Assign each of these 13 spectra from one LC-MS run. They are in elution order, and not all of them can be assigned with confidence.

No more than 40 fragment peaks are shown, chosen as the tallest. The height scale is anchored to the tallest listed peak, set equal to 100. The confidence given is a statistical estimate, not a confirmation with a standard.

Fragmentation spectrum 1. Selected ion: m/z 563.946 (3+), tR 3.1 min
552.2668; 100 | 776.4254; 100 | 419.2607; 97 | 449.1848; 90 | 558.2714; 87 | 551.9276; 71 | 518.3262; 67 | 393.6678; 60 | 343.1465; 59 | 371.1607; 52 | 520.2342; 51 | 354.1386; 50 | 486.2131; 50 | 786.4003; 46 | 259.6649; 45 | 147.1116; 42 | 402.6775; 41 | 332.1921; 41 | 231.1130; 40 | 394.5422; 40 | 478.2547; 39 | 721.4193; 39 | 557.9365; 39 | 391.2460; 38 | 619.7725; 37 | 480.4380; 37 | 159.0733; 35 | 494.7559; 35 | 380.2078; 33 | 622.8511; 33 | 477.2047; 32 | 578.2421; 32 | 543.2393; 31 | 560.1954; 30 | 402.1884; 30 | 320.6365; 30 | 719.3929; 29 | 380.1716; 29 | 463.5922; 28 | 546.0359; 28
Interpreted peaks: y1 at 147.1116, y3 at 419.2607, y4 at 518.3262, y4++ at 259.6649, y7 at 719.3929, y8 at 776.4254, b2 at 159.0733, b7++ at 343.1465, b8++ at 393.6678, b10++ at 486.2131, b12++ at 543.2393, y8-NH3++ at 380.2078, y10-NH3++ at 494.7559, b9-NH3++ at 449.1848, b10-H2O++ at 477.2047, b13-NH3++ at 578.2421, parent-H2O+++ at 557.9365, parent-NH3+++ at 558.2714
Best match: ASSHSSQTQGGGSVTK[Carbamyl]K - moderate; ASSHSSQTQGGGSVTKK[Carbamyl] - very weak
Protein match: Prelamin-A/C (LMNA, P02545)
Taxon: Homo sapiens

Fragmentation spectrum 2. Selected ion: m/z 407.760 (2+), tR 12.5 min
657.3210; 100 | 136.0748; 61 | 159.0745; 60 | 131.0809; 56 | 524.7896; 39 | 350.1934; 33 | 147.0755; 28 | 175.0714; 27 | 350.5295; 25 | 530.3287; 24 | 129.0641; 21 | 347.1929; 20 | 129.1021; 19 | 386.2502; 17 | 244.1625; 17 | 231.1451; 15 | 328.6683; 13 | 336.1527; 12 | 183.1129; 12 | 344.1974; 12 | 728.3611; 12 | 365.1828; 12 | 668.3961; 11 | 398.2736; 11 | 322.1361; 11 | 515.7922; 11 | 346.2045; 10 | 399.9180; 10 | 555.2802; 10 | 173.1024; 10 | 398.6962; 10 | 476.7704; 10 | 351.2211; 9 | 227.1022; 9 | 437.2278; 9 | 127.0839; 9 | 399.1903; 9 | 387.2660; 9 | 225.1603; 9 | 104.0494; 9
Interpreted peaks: y3 at 346.2045, y5 at 530.3287, b3 at 398.2736, b6 at 668.3961, a1 at 129.1021
Best match: [Carbamyl]-IKLAQAK - very weak; IK[Carbamyl]LAQAK - very weak

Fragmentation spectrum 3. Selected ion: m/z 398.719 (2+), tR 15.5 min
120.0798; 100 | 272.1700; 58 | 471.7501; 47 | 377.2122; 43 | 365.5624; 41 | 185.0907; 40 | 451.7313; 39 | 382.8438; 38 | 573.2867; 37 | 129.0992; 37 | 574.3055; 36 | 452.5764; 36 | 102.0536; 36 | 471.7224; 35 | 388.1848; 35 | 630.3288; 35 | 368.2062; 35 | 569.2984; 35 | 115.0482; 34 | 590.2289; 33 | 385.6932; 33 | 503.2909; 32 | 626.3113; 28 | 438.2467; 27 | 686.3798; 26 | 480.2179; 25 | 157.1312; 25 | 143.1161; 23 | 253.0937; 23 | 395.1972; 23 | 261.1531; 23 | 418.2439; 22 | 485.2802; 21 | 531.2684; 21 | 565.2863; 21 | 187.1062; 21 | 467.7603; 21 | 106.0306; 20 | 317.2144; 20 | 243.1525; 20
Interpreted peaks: none made
Best match: none found

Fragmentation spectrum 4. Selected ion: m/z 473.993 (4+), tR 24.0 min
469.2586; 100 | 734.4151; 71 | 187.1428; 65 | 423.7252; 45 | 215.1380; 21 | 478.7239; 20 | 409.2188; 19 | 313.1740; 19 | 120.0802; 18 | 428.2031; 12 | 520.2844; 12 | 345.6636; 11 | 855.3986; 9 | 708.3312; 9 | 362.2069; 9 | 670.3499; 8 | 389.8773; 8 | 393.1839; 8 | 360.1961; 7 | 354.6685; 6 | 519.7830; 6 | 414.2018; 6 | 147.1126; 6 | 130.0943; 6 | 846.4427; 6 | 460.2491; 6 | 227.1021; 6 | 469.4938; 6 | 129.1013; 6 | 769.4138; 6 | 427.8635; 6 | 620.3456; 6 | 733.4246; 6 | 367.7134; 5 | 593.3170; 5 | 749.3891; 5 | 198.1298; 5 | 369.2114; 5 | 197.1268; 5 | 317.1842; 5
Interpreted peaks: y1 at 147.1126, y6 at 670.3499, y7 at 769.4138, y9++ at 469.2586, y9+++ at 313.1740, y10++ at 519.7830, y11++ at 593.3170, b4 at 409.2188, b7 at 708.3312, b7++ at 354.6685, b8 at 855.3986, b8++ at 428.2031, b9++ at 478.7239, y1-H2O at 129.1013, y9-H2O++ at 460.2491, b7-H2O++ at 345.6636, parent-H2O++++ at 469.4938, TPAV internal at 369.2114, F immonium at 120.0802
Best match: ASHLPSDFTPAVHASLDK - strong
Matched intensity: 47%
Protein match: Hemoglobin subunit alpha (HBA, P01966)
Taxon: Bos taurus

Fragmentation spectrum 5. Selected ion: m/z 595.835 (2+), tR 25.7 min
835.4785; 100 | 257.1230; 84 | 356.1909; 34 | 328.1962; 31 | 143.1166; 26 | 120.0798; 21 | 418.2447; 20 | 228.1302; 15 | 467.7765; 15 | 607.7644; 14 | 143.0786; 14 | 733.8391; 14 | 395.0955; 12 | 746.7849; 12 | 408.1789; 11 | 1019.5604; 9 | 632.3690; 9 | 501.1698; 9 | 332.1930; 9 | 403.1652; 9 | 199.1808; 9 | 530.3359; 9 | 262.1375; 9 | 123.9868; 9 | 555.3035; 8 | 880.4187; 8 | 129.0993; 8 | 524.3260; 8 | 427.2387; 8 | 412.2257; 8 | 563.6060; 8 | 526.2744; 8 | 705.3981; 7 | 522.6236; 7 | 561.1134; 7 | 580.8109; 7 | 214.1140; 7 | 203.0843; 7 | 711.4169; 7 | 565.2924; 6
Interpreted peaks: y4 at 412.2257, y6 at 526.2744, y9 at 835.4785, y9++ at 418.2447, y10++ at 467.7765, b1 at 143.0786, b2 at 257.1230, b3 at 356.1909, b7-NH3 at 705.3981, a3 at 328.1962
Best match: [Carbamyl]-VNVPVIGGHAGK - very weak

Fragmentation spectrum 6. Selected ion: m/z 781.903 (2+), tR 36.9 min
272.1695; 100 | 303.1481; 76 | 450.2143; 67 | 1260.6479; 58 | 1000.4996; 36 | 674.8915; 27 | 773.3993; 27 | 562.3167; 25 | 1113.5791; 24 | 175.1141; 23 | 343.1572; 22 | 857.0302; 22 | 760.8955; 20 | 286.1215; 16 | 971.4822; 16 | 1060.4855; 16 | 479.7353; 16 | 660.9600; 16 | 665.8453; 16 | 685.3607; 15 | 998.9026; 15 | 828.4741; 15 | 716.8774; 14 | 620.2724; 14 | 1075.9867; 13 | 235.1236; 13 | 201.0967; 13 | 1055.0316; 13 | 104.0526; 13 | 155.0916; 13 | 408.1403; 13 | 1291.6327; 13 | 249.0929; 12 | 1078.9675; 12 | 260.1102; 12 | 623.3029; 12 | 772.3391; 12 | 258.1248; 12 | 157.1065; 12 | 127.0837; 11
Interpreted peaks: y2 at 272.1695, y6 at 685.3607, y9 at 1000.4996, y10 at 1113.5791, y11 at 1260.6479, b2 at 303.1481, b3 at 450.2143, b11 at 1291.6327, y1-H2O at 157.1065, b2-NH3 at 286.1215, M immonium at 104.0526
Best match: [Carbamyl]-MKFLSLDLQGDPR - very weak

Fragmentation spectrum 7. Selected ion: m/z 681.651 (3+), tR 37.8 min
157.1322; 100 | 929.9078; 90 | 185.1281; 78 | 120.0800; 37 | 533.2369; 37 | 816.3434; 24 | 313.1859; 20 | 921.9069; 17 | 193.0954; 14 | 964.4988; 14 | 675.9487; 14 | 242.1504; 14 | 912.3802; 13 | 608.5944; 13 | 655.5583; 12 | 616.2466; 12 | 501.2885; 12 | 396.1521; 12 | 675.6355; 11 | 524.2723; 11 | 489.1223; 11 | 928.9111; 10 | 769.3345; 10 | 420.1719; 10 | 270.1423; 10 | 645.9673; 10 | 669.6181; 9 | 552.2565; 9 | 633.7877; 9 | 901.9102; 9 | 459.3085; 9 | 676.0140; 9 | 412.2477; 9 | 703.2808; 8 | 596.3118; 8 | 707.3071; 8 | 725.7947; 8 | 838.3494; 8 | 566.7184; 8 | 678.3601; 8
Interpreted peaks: none made
Best match: not identified

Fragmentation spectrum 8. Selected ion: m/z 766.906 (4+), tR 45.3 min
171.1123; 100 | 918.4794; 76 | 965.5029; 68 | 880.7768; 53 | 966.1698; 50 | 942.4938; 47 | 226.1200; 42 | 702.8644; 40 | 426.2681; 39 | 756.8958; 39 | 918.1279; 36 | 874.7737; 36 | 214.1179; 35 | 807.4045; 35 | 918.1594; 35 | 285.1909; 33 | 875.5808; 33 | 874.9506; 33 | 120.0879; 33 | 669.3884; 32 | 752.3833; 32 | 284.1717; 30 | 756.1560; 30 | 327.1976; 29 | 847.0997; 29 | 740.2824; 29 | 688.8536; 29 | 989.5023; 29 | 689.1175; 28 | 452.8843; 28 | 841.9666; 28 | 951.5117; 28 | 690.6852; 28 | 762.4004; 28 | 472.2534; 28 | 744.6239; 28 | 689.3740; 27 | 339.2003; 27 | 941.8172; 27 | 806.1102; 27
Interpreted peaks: y2 at 284.1717, y7 at 807.4045, y25+++ at 918.1594, y26+++ at 941.8172, y27+++ at 965.5029, b2 at 171.1123, b5 at 426.2681, parent-H2O++++ at 762.4004, AAA internal at 214.1179, PGA internal at 226.1200, LPGA internal at 339.2003
Best match: VAAALTK[Carbamyl]AVEHLDDLPGALSELSDLHAHK - very weak

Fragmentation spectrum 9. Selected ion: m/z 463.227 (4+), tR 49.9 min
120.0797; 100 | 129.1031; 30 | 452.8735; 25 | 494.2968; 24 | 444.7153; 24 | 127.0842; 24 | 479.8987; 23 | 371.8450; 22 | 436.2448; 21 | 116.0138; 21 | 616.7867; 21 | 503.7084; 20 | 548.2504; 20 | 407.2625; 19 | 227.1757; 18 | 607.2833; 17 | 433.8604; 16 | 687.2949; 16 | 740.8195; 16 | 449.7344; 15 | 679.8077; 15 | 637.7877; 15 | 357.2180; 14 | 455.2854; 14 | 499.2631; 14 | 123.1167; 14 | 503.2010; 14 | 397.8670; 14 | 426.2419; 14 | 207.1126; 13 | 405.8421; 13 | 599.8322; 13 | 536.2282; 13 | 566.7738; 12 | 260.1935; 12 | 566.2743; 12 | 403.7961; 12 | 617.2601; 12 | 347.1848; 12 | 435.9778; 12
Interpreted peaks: y2 at 260.1935, y3 at 407.2625, y4 at 494.2968, y8++ at 503.2010, y1-H2O at 129.1031, y10-H2O++ at 607.2833, a2 at 127.0842, F immonium at 120.0797
Best match: GPGLFFILPC[Carbamidomethyl]TDSFIK, carrying a calcium ion in place of two protons (+37.947 Da) at an undetermined site - very weak

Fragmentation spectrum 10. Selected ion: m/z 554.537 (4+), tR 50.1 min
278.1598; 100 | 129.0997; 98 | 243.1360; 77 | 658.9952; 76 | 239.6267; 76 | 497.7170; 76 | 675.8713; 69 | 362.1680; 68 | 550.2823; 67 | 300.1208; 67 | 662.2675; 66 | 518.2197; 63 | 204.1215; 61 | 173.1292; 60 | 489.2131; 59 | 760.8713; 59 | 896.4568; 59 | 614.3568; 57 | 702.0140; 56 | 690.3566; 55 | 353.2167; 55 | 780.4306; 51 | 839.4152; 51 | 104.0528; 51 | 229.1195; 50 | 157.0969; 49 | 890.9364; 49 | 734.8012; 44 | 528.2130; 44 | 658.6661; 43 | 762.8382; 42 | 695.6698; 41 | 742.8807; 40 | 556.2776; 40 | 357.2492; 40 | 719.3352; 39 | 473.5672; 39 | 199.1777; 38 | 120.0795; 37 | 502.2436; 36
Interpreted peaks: none made
Best match: unidentified

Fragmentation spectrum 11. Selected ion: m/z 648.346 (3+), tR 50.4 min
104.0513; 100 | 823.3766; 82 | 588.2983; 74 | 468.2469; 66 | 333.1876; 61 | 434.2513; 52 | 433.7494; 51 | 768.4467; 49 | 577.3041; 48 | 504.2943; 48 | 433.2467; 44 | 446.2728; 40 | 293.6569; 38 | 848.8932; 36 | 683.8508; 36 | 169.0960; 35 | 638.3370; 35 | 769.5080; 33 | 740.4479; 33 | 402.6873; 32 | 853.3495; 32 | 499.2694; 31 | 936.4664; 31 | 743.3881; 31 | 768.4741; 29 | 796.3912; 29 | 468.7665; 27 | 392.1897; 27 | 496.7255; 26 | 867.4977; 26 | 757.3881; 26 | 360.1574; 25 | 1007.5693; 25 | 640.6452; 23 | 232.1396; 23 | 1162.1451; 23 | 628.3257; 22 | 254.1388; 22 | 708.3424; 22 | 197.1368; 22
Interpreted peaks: y2 at 232.1396, y3 at 333.1876, y4 at 446.2728, y5 at 577.3041, y6 at 708.3424, y7 at 823.3766, y8 at 936.4664, y11++ at 588.2983, b7 at 768.4467, b8++ at 433.2467, b9++ at 468.7665, b10 at 1007.5693, b10++ at 504.2943, a7 at 740.4479, PA internal at 169.0960, LDM internal at 360.1574, PAALD internal at 468.2469, PK[Carbamyl]MV internal at 499.2694, M immonium at 104.0513
Best match: LPK[Carbamyl]MVGVPAALDMMLTGR - very weak; [Carbamyl]-LPKMVGVPAALDMMLTGR - very weak

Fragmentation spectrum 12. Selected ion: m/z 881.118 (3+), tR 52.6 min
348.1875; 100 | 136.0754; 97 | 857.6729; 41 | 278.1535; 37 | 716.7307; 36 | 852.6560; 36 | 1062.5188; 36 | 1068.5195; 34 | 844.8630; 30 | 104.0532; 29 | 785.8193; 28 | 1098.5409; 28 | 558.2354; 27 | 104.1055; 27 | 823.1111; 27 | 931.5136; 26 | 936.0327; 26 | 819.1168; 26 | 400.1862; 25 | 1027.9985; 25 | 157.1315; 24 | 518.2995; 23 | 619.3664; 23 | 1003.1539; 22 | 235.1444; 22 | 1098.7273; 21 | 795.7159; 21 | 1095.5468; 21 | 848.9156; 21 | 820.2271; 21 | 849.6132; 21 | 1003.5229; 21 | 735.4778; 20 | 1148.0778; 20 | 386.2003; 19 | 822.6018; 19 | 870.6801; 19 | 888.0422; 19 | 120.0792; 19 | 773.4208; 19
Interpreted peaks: none made
Best match: none found

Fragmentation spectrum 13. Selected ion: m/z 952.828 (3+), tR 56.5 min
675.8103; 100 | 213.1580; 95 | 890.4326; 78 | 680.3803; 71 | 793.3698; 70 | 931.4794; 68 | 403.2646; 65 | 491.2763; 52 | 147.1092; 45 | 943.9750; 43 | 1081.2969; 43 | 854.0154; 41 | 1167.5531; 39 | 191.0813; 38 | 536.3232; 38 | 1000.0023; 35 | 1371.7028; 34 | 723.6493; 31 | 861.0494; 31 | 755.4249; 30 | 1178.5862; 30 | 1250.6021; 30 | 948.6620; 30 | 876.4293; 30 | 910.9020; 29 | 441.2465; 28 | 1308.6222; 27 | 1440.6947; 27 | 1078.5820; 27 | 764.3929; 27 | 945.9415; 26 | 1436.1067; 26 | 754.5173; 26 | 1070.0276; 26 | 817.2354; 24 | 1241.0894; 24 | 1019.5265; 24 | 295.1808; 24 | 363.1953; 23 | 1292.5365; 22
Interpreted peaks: y1 at 147.1092, y9++ at 491.2763, y10 at 1078.5820, y13++ at 680.3803, y18++ at 1000.0023, b2 at 213.1580
Best match: IVAFADAAVEPIDFPIAPVYAASMVLK + a potassium ion in place of a proton (+37.956 Da) (site open) - weak

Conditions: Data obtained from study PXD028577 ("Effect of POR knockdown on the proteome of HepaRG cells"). The sample material stems from Homo sapiens. Proteomic effects of CRISPR/Cas9-mediated POR knockdown in the human hepatic cell line HepaRG were studied. Two independent POR knockdown lines were compared with a vector control line using label-free LC-MS/MS, with three biological replicates each. Protease for the digest: trypsin. The instrument in this experiment was 6550 iFunnel Q-TOF LC/MS.